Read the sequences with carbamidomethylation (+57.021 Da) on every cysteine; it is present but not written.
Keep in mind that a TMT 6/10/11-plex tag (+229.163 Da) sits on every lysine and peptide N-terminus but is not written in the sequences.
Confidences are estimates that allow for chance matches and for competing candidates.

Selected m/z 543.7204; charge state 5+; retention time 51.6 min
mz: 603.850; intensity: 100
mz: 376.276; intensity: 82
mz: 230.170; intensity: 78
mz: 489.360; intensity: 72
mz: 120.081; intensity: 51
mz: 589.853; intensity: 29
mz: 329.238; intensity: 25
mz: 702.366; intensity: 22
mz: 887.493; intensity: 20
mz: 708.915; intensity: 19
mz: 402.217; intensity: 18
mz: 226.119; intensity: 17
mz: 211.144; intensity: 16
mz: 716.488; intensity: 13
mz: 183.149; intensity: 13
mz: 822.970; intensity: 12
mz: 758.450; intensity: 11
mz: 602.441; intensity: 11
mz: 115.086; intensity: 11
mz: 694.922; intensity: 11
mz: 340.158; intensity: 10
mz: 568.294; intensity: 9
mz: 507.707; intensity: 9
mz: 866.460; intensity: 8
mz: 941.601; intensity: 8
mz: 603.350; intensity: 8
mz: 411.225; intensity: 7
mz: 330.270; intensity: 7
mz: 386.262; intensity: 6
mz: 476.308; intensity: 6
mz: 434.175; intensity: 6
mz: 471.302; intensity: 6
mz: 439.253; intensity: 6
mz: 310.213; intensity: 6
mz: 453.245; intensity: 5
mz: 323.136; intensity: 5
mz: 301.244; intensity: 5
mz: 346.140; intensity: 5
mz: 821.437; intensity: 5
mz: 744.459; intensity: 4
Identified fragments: F immonium = 120.081, internal PL-CO = 183.149, internal PL = 211.144, internal PQ = 226.119, tag ion = 230.170, a1 = 301.244, internal PLV = 310.213, b1 = 329.238, y1 = 376.276, internal PLVE = 439.253, internal PQNL = 453.245, y6++ = 471.302, b2 = 476.308, y2 = 489.360, internal PLVEE = 568.294, y3 = 602.441, b6++ = 603.850, b4 = 702.366, b8++ = 708.915, y4 = 716.488, b9++ = 758.450, b10++ = 822.970, b11++ = 887.493, y6 = 941.601
Putative peptide: VFDE(-h2o)FKPLVEEPQNLIK
Posterior probability: 45%
Other candidates: VFD(-h2o)EFKPLVEEPQNLIK [45%]
Too few site-determining ions to place the modification firmly.
Organism: Homo sapiens | Precursor neutral mass: 2713.566 Da

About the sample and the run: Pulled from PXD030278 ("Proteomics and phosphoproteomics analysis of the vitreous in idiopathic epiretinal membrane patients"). Sample: Homo sapiens. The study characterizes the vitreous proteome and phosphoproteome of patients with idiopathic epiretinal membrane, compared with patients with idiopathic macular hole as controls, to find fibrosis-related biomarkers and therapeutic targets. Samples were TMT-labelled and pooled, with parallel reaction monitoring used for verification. Recorded for this sample: material: vitreous humor. Enzyme used for proteolysis: trypsin. Instrument: Orbitrap Exploris 480 (fragmentation by HCD).